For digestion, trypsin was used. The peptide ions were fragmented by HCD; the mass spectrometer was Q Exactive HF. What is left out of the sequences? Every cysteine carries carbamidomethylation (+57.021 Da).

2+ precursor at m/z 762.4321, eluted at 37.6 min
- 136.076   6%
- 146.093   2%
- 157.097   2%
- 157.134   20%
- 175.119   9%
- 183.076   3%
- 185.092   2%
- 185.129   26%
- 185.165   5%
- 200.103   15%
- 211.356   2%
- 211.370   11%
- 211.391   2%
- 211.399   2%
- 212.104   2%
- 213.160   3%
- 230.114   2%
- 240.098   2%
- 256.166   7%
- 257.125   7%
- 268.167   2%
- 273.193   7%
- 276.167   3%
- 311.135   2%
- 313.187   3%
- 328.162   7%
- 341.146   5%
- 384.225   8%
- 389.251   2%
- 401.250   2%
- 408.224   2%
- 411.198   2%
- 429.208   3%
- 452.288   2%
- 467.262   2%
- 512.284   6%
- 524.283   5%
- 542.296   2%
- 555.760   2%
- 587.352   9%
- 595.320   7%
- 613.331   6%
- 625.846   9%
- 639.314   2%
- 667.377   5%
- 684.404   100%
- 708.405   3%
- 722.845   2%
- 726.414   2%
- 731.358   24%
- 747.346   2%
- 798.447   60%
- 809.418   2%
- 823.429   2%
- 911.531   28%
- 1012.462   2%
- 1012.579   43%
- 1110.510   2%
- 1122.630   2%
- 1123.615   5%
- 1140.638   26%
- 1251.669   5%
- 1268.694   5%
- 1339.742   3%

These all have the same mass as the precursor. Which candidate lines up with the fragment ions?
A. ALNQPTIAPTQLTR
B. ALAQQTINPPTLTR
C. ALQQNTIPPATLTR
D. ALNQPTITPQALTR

Best fit: B
Matched fragment ions of the b and y series: 6 for A, 17 for B, 6 for C and 6 for D.

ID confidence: near certain, 99%
What each peak is: 157.134 [a(2)]; 175.119 [y(1)]; 185.129 [b(2)]; 200.103 [internal AQ]; 212.104 [internal NP]; 230.114 [internal QT]; 256.166 [b(3)]; 257.125 [internal QQ]; 276.167 [y(2)]; 313.187 [internal LAQ]; 328.162 [internal AQQ]; 384.225 [b(4)]; 389.251 [y(3)]; 429.208 [internal AQQT]; 512.284 [b(5)]; 587.352 [y(5)]; 595.320 [b(6)-H2O]; 613.331 [b(6)]; 625.846 [y(11)-H2O(2+)]; 667.377 [y(6)-NH3]; 684.404 [y(6)]; 708.405 [b(7)-H2O]; 726.414 [b(7)]; 798.447 [y(7)]; 823.429 [b(8)-NH3]; 911.531 [y(8)]; 1012.579 [y(9)]; 1122.630 [y(10)-H2O]; 1123.615 [y(10)-NH3]; 1140.638 [y(10)]; 1251.669 [y(11)-NH3]; 1268.694 [y(11)]; 1339.742 [y(12)]